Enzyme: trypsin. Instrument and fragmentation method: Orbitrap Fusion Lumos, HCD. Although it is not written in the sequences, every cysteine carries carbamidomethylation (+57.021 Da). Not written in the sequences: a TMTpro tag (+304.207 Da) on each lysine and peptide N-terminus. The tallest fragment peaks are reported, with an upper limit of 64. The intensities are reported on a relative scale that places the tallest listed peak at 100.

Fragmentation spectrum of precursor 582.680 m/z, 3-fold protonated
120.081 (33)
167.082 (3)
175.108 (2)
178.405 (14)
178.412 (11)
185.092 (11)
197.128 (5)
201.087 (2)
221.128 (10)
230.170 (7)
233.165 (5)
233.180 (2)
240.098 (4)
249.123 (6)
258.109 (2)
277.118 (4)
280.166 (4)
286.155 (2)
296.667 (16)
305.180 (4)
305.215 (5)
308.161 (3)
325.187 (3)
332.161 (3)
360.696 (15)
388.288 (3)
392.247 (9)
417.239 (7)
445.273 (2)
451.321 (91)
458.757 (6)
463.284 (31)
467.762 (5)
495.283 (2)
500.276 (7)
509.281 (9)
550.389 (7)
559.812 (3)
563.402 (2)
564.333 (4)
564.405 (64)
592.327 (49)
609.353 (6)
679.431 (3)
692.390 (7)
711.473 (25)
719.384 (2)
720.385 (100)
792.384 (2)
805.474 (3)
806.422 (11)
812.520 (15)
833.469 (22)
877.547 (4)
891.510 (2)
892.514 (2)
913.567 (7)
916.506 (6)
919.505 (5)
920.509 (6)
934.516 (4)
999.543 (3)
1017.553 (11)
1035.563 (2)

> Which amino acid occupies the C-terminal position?
Lysine, written K.

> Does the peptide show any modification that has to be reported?
The answer is no.

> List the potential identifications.
SAEQLTTFLK (confidence 0.99)

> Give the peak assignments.
* 451.32 = y1+
* 564.41 = y2+
* 711.47 = y3+
* 812.52 = y4+
* 913.57 = y5+
* 392.25 = b1+
* 463.28 = b2+
* 592.33 = b3+
* 720.39 = b4+
* 833.47 = b5+
* 934.52 = b6+
* 1035.56 = b7+
* 445.27 = b2-H2O+
* 916.51 = b6-H2O+
* 1017.55 = b7-H2O+
* 564.33 = a3+
* 692.39 = a4+
* 805.47 = a5+
* 201.09 = internal-AE
* 221.13 = internal-TF-CO
* 240.10 = internal-EQ-H2O
* 249.12 = internal-TF
* 258.11 = internal-EQ
* 120.08 = imm. F
* 305.22 = intact tag